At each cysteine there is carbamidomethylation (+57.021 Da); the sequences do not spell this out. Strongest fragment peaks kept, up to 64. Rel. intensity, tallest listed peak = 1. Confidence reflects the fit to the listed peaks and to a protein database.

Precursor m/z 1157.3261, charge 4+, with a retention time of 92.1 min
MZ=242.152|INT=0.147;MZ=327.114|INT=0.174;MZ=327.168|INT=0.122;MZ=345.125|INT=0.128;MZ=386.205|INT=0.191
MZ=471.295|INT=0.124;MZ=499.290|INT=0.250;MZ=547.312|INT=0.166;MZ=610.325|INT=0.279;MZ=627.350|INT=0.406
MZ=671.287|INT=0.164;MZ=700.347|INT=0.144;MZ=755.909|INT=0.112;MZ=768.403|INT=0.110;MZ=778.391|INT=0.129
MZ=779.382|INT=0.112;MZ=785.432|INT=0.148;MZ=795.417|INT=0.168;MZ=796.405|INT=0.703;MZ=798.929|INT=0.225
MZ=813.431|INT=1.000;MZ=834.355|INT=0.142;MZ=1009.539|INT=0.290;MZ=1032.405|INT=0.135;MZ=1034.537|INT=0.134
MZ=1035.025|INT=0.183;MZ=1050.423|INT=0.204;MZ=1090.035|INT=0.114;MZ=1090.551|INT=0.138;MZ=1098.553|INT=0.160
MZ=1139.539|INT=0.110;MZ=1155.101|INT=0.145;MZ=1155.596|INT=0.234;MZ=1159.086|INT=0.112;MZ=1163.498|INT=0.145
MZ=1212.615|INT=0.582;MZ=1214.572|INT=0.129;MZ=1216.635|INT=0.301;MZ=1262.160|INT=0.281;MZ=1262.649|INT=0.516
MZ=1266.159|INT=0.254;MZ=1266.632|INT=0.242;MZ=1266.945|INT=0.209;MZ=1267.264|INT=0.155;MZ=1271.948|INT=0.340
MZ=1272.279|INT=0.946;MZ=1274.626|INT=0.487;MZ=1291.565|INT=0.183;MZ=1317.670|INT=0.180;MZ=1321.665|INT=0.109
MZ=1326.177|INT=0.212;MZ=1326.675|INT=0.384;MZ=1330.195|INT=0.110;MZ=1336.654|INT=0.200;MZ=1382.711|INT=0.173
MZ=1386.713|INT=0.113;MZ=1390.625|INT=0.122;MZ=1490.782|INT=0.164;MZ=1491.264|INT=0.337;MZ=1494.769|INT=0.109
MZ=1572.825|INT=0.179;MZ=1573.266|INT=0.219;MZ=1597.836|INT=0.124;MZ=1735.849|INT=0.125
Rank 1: LASNLQWPSCPTQYSELQVDIQNLEDSPFQKPLHDSEIAK - high
Mods: only the fixed ones
Elemental formula: C204H313N53O68S
Precursor mass error: +8.0 ppm
Cleavages seen: 14 of 39
Observed mass: 4625.275 Da
Residues the ladder does not order: L1-N4, P8-E16, N23-D26, S27-K31, P32-D35, S36-K40
Ions assigned: 547.312 = y5; 1009.539 = y9; 798.929 = y14++; 1034.537 = y18++; 1098.553 = y19++; 1155.101 = y20++; 1212.615 = y21++; 1262.160 = y22++; 1326.177 = y23++; 1382.711 = y24++; 1271.948 = y33+++; 386.205 = b4; 499.290 = b5; 627.350 = b6; 813.431 = b7; 1090.035 = y19-NH3++; 1317.670 = y23-NH3++; 610.325 = b6-NH3; 795.417 = b7-H2O; 796.405 = b7-NH3; 1139.539 = b10-H2O; 471.295 = a5; 785.432 = a7; 242.152 = internal-LQ; 327.114 = internal-PSC-H2O; 327.168 = internal-PTQ; 345.125 = internal-PSC; 671.287 = internal-PSCPTQ; 1155.596 = y20++ isotope; 1272.279 = y33+++ isotope; 1326.675 = y23++ isotope

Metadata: Biological source: Homo sapiens. Conditions of this sample: extract: whole proteome; method: triplex SILAC (light/medium/heavy), basic reversed-phase fractionation, Q Exactive; silac mix: light DMSO, medium lenalidomide 1 uM, heavy lenalidomide 10 uM; fraction: 15. The protease used was trypsin. Fragmentation: HCD.